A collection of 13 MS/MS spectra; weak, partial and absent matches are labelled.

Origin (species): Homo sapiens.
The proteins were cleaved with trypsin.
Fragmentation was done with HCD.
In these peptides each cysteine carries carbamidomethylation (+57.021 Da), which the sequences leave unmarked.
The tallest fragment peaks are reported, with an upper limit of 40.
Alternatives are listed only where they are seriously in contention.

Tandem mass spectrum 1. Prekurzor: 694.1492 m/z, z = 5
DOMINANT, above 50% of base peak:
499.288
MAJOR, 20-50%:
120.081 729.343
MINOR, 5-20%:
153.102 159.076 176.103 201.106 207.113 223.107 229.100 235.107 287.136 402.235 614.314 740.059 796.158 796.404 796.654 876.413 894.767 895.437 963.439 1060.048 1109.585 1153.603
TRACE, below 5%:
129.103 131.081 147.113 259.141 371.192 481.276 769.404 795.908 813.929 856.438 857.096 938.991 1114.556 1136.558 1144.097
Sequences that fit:
1. TGQPMINLYTDRETGKLKGEATVSFDDPPSAK (confidence 90%)
Ions assigned: 120.081 imm. F, 129.103 y1-18, 131.081 a2, 147.113 y1, 159.076 b2, 201.106 int. PM-28, 207.113 int. SF-28, 229.100 int. PM, 235.107 int. SF, 259.141 a3, 287.136 b3, 402.235 y4, 481.276 y5-18, 499.288 y5, 614.314 y6, 729.343 y7, 876.413 y8, 963.439 y9

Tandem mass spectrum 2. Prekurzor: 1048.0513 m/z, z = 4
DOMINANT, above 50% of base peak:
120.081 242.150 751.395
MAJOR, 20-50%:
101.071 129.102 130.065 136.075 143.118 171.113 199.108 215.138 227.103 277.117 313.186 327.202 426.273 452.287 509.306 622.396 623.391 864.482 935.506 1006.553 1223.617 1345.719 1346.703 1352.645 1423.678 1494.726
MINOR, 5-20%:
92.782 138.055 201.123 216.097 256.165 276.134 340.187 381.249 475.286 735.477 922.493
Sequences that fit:
1. AVAALLTIPEAEKSPLMSEFQSQISSNPELAAIFESIQK via the M+1 peak (confidence 70%)
2. AVAALLTIPEAEKSPLMSEFQSQISSN(deam)PELAAIFESIQK (confidence 5%)
Ions assigned for the first candidate: 101.071 imm. Q, 120.081 imm. F, 129.102 y1-18, 143.118 a2, 171.113 b2, 199.108 int. PE-28, 201.123 int. IS, 215.138 int. LT, 216.097 int. QS, 227.103 int. PE, 242.150 b3, 256.165 int. AAL, 276.134 int. FQ, 277.117 int. EF, 313.186 b4, 340.187 int. IPE, 426.273 b5, 475.286 y4, 622.396 b7-18, 735.477 b8-18, 751.395 y6, 864.482 y7, 935.506 y8, 1006.553 y9, 1345.719 y12

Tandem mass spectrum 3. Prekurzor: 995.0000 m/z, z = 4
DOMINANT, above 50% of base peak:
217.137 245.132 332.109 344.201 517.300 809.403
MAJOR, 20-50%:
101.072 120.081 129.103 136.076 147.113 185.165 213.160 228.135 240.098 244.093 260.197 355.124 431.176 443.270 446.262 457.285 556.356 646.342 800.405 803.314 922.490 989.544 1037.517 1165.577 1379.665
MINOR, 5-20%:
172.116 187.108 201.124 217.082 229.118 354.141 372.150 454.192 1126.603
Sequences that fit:
1. MLVVLLQGTREEDDVVSEDLVQQDVQDLYEAGELK via the M+1 peak (confidence 90%)
Ions assigned: 101.072 imm. Q, 129.103 y1-18, 136.076 imm. Y, 147.113 y1, 185.165 int. LV-28, 187.108 int. VS, 201.124 int. DL-28, 213.160 int. LV, 217.082 int. SE, 217.137 a2, 228.135 int. VQ, 229.118 int. DL, 244.093 int. QD, 245.132 b2, 260.197 y2, 332.109 int. SED, 344.201 b3, 372.150 int. QQD, 431.176 int. VSED, 443.270 b4, 446.262 y4, 517.300 y5, 556.356 b5, 646.342 y6, 800.405 b14^2+, 809.403 y7, 922.490 y8, 1037.517 y9, 1165.577 y10, 1379.665 y12

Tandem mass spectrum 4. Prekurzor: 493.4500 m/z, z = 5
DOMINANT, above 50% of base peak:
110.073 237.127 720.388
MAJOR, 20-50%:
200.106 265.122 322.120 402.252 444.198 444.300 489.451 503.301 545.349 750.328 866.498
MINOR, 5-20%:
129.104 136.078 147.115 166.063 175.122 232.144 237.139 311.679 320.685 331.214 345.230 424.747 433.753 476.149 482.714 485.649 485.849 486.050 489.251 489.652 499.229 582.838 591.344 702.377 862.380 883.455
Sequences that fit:
1. (ac)-PVDEYKDCHLAQVPSHTVVAR (confidence 90%)
Ions assigned: 110.073 imm. H, 136.078 imm. Y, 175.122 y1, 345.230 y3, 424.747 y8-18^2+, 433.753 y8^2+, 444.300 y4, 545.349 y5, 582.838 y11^2+, 866.498 y8

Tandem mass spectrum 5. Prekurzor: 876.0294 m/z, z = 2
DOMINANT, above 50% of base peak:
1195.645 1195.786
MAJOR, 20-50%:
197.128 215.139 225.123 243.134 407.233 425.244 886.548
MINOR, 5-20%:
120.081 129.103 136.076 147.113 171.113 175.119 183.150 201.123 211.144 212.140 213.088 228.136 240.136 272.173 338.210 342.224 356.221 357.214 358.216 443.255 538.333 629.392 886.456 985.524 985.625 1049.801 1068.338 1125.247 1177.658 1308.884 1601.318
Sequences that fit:
1. (ac)-SLLSLPLVGSLPFLPR (confidence 90%)
Ions assigned: 120.081 imm. F, 175.119 y1, 215.139 a2, 225.123 b2-18, 243.134 b2, 272.173 y2, 338.210 b3-18, 356.221 b3, 357.214 int. LVGS, 358.216 int. LPF, 425.244 b4-18, 443.255 b4, 538.333 b5-18

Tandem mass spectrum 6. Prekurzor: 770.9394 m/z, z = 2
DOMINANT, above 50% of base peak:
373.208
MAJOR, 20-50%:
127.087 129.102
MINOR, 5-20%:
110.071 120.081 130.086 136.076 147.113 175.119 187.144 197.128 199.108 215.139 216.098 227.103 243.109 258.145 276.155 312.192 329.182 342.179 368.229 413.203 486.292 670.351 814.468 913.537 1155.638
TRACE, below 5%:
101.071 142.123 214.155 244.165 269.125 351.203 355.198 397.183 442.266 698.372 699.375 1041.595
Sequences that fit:
1. (carb)-ITKNQVSQLLPEK (confidence 95%)
Ions assigned: 101.071 imm. Q, 129.102 a1, 130.086 y1-17, 147.113 y1, 199.108 int. PE-28, 216.098 int. SQ, 227.103 int. PE, 243.109 int. NQ, 258.145 b2, 276.155 y2, 329.182 int. SQL, 342.179 int. NQV, 355.198 y3-18, 368.229 b3-18, 373.208 y3, 442.266 int. SQLL, 486.292 y4, 814.468 y7, 913.537 y8, 1041.595 y9, 1155.638 y10

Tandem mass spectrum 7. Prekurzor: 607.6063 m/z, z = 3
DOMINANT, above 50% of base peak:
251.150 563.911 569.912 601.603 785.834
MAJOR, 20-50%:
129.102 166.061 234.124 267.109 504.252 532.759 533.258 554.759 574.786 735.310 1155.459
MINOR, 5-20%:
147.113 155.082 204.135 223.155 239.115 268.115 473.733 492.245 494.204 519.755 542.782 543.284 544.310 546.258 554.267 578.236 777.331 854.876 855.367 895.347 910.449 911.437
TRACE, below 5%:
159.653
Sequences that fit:
1. IHTGEKPYQCNECGK (confidence 60%)
2. IHTGEKPYQCN(deam)QCGK (confidence 15%)
3. IHTGEKPYQ(deam)CNQCGK (confidence 5%)
Ions assigned for the first candidate: 129.102 y1-18, 147.113 y1, 204.135 y2, 223.155 a2, 239.115 int. HT, 251.150 b2, 569.912 y14^3+, 578.236 y9^2+, 601.603 precursor-18^3+, 735.310 y12^2+, 777.331 y13-17^2+, 785.834 y13^2+, 895.347 y7, 1155.459 y9

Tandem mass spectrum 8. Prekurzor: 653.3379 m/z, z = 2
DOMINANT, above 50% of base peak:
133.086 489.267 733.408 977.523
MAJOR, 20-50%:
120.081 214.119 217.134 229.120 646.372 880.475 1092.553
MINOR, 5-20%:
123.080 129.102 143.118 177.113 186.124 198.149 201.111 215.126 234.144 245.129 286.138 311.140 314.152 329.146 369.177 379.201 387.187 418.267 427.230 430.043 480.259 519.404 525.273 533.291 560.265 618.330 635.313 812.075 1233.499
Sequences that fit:
1. (carb)-GIDPFSLDALSK (confidence 99%)
Ions assigned: 120.081 imm. F, 129.102 y1-18, 186.124 a2, 214.119 b2, 217.134 int. PF-28, 229.120 int. ID, 234.144 y2, 245.129 int. PF, 329.146 b3, 387.187 int. SLDA, 418.267 y4, 480.259 y9-18^2+, 489.267 y9^2+, 533.291 y5, 646.372 y6, 733.408 y7, 880.475 y8, 977.523 y9, 1092.553 y10

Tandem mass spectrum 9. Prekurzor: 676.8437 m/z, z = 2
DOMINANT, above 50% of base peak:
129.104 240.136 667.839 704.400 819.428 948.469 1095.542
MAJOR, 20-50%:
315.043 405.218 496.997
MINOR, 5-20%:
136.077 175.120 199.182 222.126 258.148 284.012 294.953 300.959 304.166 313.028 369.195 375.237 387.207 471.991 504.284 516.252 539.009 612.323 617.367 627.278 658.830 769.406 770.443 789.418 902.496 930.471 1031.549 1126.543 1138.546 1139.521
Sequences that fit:
1. EKFEN(deam)SIESLR (confidence 99%)
Ions assigned: 175.120 y1, 240.136 b2-18, 258.148 b2, 375.237 y3, 387.207 b3-18, 405.218 b3, 504.284 y4, 516.252 b4-18, 612.323 y10^2+, 617.367 y5, 667.839 precursor-18^2+, 704.400 y6, 819.428 y7, 948.469 y8, 1095.542 y9

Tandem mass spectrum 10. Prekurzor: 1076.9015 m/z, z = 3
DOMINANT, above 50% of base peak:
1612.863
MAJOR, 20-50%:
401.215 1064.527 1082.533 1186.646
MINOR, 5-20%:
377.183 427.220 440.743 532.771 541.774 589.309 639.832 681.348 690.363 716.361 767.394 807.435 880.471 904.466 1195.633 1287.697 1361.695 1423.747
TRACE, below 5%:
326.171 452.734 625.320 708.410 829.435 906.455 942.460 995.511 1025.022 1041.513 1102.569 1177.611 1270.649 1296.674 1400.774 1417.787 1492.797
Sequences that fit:
1. (ac)-M(ox)IQVVDEIDSITTLPDLTPLFISIDPER (confidence 90%)
Ions assigned: 326.171 int. LPD, 401.215 y3, 427.220 int. TLPD, 716.361 y6, 829.435 y7, 1186.646 y10, 1287.697 y11, 1400.774 y12, 1612.863 y14

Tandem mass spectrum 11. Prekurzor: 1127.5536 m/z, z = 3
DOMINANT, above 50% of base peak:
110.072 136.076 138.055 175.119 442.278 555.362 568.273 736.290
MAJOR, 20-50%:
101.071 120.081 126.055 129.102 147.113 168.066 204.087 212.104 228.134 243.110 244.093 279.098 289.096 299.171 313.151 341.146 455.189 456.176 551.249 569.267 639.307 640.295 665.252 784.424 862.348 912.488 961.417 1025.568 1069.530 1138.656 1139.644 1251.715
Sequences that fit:
1. ETGANLAICQWGFDDEANHLLLQNN(deam)LPAVR (confidence 45%)
2. ETGANLAICQWGFDDEANHLLLQN(deam)NLPAVR (confidence 10%)
Too few site-determining ions to place the modification firmly.
Ions assigned for the first candidate: 101.071 imm. Q, 110.072 imm. H, 120.081 imm. F, 175.119 y1, 228.134 int. NL, 243.110 int. QN, 289.096 int. CQ, 299.171 int. ANL, 341.146 b4-18, 442.278 y4, 455.189 b5-18, 456.176 b5-17, 555.362 y5, 568.273 b6-18, 639.307 b7-18, 640.295 b7-17, 784.424 y7, 912.488 y8, 1025.568 y9, 1138.656 y10

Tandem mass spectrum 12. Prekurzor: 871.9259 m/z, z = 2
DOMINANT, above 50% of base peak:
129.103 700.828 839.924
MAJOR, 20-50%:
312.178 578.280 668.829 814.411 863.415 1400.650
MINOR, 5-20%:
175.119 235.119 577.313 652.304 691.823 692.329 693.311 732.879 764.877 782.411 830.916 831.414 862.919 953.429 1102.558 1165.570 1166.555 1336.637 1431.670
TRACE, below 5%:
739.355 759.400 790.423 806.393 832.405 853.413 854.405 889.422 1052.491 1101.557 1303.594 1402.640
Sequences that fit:
1. DVKPHNVM(ox)IDHEHR (confidence 99%)
Ions assigned: 175.119 y1, 235.119 int. PH, 312.178 y2, 577.313 b5, 578.280 y4, 652.304 y10^2+, 668.829 y11-64^2+, 691.823 y11-18^2+, 692.329 y11-18^2+ isotope, 693.311 y5, 700.828 y11^2+, 732.879 y12-64^2+, 764.877 y12^2+, 782.411 y13-64^2+, 790.423 b7, 806.393 y6, 814.411 y13^2+, 839.924 precursor-64^2+, 862.919 precursor-18^2+, 863.415 precursor-17^2+, 953.429 y7, 1052.491 y8, 1165.570 b10, 1303.594 y10, 1400.650 y11, 1431.670 b12

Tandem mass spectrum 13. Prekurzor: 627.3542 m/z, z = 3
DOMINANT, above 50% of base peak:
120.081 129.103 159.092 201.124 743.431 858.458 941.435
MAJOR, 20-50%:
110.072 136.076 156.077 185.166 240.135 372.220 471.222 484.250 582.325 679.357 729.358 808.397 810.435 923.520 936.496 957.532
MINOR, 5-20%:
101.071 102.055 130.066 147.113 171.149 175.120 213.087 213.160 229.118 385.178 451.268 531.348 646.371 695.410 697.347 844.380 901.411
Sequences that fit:
1. DIKPQN(deam)LLVDPDTAVLK (confidence 95%)
2. DIKPQ(deam)NLLVDPDTAVLK (confidence 5%)
Too few site-determining ions to place the modification firmly.
Ions assigned for the first candidate: 101.071 imm. Q, 129.103 y1-18, 147.113 y1, 201.124 a2, 229.118 b2, 372.220 y7^2+, 531.348 y5, 582.325 b5, 646.371 y6, 697.347 b6, 743.431 y7, 810.435 b7, 858.458 y8, 923.520 b8, 957.532 y9
Probable co-eluting peptide: RLDFFEKPDYDYLR, charge 3, m/z 626.31; its peaks: 175.120 y1, 451.268 y3, 679.357 b5, 729.358 y5, 808.397 b6, 844.380 y6, 936.496 b7, 941.435 y7